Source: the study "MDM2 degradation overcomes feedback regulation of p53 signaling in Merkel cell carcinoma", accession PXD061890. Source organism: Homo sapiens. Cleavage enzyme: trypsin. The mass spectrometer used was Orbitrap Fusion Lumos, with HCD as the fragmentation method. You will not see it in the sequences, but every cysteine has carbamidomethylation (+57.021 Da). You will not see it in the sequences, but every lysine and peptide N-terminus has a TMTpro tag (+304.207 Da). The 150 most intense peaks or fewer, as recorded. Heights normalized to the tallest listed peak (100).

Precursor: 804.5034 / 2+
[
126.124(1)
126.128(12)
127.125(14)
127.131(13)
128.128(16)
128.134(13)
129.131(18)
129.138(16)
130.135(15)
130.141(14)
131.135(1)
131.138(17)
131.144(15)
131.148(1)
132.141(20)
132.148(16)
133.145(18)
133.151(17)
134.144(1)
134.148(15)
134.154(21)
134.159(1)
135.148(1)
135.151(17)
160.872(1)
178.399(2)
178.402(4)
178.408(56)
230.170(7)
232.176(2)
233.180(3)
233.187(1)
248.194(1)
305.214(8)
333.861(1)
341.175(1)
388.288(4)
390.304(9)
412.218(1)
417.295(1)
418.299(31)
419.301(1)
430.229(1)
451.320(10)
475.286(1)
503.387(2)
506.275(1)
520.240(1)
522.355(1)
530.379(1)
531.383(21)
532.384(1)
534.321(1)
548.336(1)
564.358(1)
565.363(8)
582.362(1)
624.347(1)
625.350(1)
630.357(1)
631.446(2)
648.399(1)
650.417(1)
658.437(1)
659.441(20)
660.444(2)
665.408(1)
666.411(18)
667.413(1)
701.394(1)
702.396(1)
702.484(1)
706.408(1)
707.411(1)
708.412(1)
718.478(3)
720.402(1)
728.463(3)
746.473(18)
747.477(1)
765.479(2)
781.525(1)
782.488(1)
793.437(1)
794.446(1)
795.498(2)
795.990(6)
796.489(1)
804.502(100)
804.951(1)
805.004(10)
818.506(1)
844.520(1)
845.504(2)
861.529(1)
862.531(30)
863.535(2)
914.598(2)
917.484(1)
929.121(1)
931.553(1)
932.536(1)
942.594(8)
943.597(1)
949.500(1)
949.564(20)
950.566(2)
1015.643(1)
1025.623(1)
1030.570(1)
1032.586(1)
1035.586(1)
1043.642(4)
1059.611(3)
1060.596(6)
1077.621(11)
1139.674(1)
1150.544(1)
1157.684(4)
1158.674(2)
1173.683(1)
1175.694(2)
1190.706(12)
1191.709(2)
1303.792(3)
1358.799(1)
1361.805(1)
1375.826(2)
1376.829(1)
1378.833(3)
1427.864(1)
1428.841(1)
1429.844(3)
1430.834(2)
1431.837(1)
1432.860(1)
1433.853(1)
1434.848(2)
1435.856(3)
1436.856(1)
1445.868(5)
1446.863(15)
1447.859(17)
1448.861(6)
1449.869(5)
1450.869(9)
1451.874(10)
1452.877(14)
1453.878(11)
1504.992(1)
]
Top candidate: LIQSPVTNK (confidence 99%)
Modifications: only the fixed ones; Precursor error: +1.2 ppm; Share of listed intensity explained: 75%; Bonds covered: 8 of 8; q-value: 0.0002; From protein: Glucosaminyl-phosphatidylinositol-acyltransferase PIGW (PIGW, Q7Z7B1); Protein positions: 413-421; Organism: Homo sapiens; Neutral mass: 1606.992 Da; Order taken from the database: none
Fragment annotation: 126.124 reporter ion, 126.128 reporter ion, 127.125 reporter ion, 127.131 reporter ion, 128.128 reporter ion, 128.134 reporter ion, 129.131 reporter ion, 129.138 reporter ion, 130.135 reporter ion, 130.141 reporter ion, 131.135 reporter ion, 131.138 reporter ion, 131.144 reporter ion, 131.148 reporter ion, 132.141 reporter ion, 132.148 reporter ion, 133.145 reporter ion, 133.151 reporter ion, 134.144 reporter ion, 134.148 reporter ion, 134.154 reporter ion, 134.159 reporter ion, 135.148 reporter ion, 135.151 reporter ion, 305.214 intact tag, 390.304 a1, 412.218 internal QSPV, 418.299 b1, 419.301 b1+i, 451.320 y1, 475.286 y6^2, 503.387 a2, 531.383 b2, 532.384 b2+i, 548.336 y2-NH3, 565.363 y2, 631.446 a3, 648.399 y3-H2O, 659.441 b3, 660.444 b3+i, 666.411 y3, 667.413 y3+i, 718.478 a4, 728.463 b4-H2O, 746.473 b4, 747.477 b4+i, 765.479 y4, 795.498 p-H2O^2, 795.990 p-NH3^2, 796.489 p-NH3^2+i, 804.502 p^2, 805.004 p^2+i, 844.520 y5-H2O, 845.504 y5-NH3, 862.531 y5, 863.535 y5+i, 914.598 a6, 931.553 y6-H2O, 932.536 y6-NH3, 942.594 b6, 943.597 b6+i, 949.564 y6, 950.566 y6+i, 1015.643 a7, 1025.623 b7-H2O, 1043.642 b7, 1059.611 y7-H2O, 1060.596 y7-NH3, 1077.621 y7, 1139.674 b8-H2O, 1157.684 b8, 1173.683 y8-NH3, 1190.706 y8, 1191.709 y8+i